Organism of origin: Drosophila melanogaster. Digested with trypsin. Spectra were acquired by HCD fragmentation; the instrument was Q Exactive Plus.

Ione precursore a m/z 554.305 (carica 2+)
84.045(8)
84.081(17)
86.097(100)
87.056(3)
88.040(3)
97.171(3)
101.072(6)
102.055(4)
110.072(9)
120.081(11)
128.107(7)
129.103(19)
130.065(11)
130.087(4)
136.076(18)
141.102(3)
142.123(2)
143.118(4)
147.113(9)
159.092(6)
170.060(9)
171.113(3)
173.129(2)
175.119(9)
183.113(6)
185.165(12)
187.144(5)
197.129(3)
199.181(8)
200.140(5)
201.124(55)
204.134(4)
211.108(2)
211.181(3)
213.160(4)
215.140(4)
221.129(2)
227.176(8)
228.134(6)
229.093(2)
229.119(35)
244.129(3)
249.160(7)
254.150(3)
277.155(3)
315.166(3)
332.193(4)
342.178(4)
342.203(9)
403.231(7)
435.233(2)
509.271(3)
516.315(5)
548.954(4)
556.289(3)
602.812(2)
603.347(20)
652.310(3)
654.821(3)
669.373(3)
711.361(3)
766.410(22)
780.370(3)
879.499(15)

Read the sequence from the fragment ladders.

The precursor ion (m/z 554.305, charge 2+) has a neutral mass of 1106.595 Da.

y ladder as read from the C-terminus, with water plus a proton (19.018) as the base:
y1 147.113: +128.095 = K
y2 204.134: +57.021 = G
y3 332.193: +128.059 = Q
y4 403.231: +71.038 = A
y5 516.315: +113.084 = L/I
y6 603.347: +87.032 = S
y7 766.410: +163.063 = Y
y8 879.499: +113.089 = L/I
The last y ion falls 228.10 short of MH+, which corresponds to a gap consistent with D + L/I, or E + V, or M + P, or N + N

b ions read from the N-terminal end; the starting point is a proton (1.007):
b2 229.119: +228.112 = a gap consistent with D + L/I, or E + V, or M + P
b3 342.203: +113.084 = L/I

So far the sequence reads (228.112 Da)LYSLAQGK, with masses in place of the unread parts. L = Leu or Ile.

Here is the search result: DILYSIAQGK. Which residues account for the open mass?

- DI: calculated 228.111, observed 228.112
The whole peptide comes to 1106.597 Da, against 1106.595 measured.

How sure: secure
Assigned peaks: 86.097 (L/I immonium); 201.124 (a2); 229.119 (b2); 766.410 (y7); 603.347 (y6); 129.103 (y1-H2O); 136.076 (Y immonium); 84.081 (K-NH3 immonium); 879.499 (y8); 147.113 (y1); 342.203 (b3); 227.176 (int(IL)); 199.181 (int(IL-CO)); 84.045 (Q-NH3 immonium); 249.160 (int(LY-CO)); 403.231 (y4); 101.072 (Q immonium); 516.315 (y5); 130.087 (y1-NH3); 332.193 (y3); 204.134 (y2); 277.155 (int(LY)); 88.040 (a1); 315.166 (y3-NH3); 211.108 (b2-H2O)